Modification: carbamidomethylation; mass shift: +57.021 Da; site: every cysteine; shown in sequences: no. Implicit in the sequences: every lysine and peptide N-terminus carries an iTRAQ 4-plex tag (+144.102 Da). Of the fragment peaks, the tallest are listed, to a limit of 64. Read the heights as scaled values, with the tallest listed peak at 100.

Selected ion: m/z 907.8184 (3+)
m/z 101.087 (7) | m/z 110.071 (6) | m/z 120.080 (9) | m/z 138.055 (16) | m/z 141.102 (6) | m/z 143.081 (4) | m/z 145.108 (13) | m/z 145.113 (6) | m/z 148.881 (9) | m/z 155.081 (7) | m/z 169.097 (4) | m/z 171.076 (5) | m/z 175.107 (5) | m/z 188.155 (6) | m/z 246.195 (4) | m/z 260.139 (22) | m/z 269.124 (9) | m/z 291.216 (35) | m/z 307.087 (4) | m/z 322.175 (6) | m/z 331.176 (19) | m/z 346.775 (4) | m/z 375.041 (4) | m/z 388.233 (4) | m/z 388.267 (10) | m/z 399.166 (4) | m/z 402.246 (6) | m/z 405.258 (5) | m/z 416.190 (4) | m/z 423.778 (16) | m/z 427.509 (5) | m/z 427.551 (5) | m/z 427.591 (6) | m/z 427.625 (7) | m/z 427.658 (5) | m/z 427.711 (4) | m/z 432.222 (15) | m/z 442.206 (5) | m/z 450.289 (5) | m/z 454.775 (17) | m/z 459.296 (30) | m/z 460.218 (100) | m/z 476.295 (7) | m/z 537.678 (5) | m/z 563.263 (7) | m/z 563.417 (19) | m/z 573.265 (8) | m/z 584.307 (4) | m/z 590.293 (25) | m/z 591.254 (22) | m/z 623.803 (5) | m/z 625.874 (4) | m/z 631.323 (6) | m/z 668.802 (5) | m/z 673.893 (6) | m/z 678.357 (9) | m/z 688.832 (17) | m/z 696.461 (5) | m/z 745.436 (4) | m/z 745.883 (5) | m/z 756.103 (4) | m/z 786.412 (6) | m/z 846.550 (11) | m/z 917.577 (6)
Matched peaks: y1+ +K at 291.216, y2+ +K at 563.417, y4+ +PW at 846.550, y4++ at 423.778, y5+ +A at 917.577, y5++ at 459.296, b1+ +D at 260.139, b2+ +A at 331.176, b3+ +E at 460.218, b4+ +M at 591.254, b9++ at 631.323, b10++ +D at 688.832, b3-H2O+ at 442.206, a3+ at 432.222, a4+ at 563.263, PA-CO internal at 141.102, PA internal at 169.097, KD internal at 388.233, EK internal at 402.246, PATEKD internal at 786.412, intact tag at 145.108
Peptide matches:
* DAEMPATEKDLAEDAPWKK: 0.90
Calculated mass: 2720.4178 Da
Explained intensity: 57%
Bond coverage: 10 of 18
Protein: Filamin-A (FLNA, P21333)
Position in protein: 25-43
Organism: Homo sapiens
Observed mass: 2720.433 Da

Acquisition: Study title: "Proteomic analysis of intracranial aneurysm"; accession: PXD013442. Sampled organism(s): Homo sapiens. Sample details: material: brain vessel tissue; groups in itraq mix: control and three intracranial aneurysm subgroups (pooled). Digested with trypsin. Setup: LTQ Orbitrap, HCD.